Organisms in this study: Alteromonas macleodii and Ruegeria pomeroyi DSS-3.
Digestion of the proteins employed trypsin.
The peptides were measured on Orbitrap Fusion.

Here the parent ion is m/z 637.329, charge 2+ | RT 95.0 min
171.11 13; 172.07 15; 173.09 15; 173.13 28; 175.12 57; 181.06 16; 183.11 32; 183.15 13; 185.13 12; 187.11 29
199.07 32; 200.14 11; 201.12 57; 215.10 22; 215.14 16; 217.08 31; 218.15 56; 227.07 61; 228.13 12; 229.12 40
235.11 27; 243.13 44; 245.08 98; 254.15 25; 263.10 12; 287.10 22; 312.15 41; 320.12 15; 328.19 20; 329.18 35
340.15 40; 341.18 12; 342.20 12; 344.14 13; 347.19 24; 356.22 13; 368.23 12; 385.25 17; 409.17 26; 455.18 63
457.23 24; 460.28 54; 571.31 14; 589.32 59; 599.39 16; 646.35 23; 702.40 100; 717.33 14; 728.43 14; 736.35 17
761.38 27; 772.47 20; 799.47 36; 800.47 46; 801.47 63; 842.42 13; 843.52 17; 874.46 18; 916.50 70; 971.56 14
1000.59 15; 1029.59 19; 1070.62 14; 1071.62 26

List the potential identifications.
EDIDVLELEAK [0.99]

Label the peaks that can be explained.
218.15 (y2+ +AK); 347.19 (y3+ +E); 460.28 (y4+ +L); 589.32 (y5+ +E); 702.40 (y6+ +L); 801.47 (y7+ +V); 916.50 (y8+ +D); 245.08 (b2+ +ED); 200.14 (y2-H2O+); 201.12 (y2-NH3+); 329.18 (y3-H2O+); 571.31 (y5-H2O+); 227.07 (b2-H2O+); 340.15 (b3-H2O+); 455.18 (b4-H2O+); 217.08 (a2+); 187.11 (internal-DV-CO); 215.10 (internal-DV); 215.14 (internal-LE-CO); 229.12 (internal-DI); 243.13 (internal-LE); 328.19 (internal-IDV); 342.20 (internal-VLE); 344.14 (internal-DID); 356.22 (internal-LEL); 457.23 (internal-DVLE)

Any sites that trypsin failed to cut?
No, none.

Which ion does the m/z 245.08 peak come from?
What appears at m/z 245.08 is b2+, namely the first 2 residues (ED), charge 1+.

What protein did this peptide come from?
Uncharacterized protein (SPO1185, Q5LU73, Ruegeria pomeroyi), residues 201 to 211.